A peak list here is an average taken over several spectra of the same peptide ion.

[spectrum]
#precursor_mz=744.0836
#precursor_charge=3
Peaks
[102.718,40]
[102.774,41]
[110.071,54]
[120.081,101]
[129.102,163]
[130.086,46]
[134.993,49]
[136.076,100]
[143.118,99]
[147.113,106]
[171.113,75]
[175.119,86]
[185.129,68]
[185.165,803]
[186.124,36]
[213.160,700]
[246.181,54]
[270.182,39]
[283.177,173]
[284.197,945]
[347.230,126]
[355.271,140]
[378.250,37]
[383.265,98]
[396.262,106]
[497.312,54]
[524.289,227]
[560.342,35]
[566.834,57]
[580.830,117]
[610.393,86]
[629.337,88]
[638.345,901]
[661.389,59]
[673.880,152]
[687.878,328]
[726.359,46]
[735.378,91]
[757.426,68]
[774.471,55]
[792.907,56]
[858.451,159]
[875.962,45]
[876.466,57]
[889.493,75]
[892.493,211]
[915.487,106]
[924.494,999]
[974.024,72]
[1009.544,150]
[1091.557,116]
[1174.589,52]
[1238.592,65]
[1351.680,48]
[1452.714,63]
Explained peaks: 129.102 y1-H2O, 130.086 y1-NH3, 143.118 internal AV-CO, 147.113 y1, 171.113 internal AV, 185.129 internal IA, 185.165 a2, 186.124 internal GK, 213.160 b2, 246.181 y2, 283.177 internal PGK, 284.197 b3, 347.230 y3, 355.271 a4, 383.265 b4, 396.262 internal PGKL, 497.312 internal PGKLT, 560.342 y5, 610.393 internal PGKLTL, 661.389 y6, 774.471 y7, 875.962 y16++, 876.466 y16++ M+1, 889.493 y8, 892.493 y17-CH4SO++, 915.487 y17-H2O++, 924.494 y17++, 974.024 y18++, 1009.544 y19++, 1091.557 y10, 1174.589 y11-CH4SO, 1238.592 y11, 1351.680 y12, 1452.714 y13
Proposed peptides:
- VIAVPGKLTLM[+15.9949]SDDLTNVTVK 99%
Molecular formula: C98H172N24O32S
Matched intensity: 68%
Backbone bonds with an ion: 15 of 20
Protein match: Uncharacterized lipoprotein YedD (yedD, P31063)
Order not fixed by the main ion series: V1-I2, G6-L8, S12-D13, N17-V18

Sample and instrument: Sample organism: Escherichia coli. Spectra were acquired by HCD fragmentation.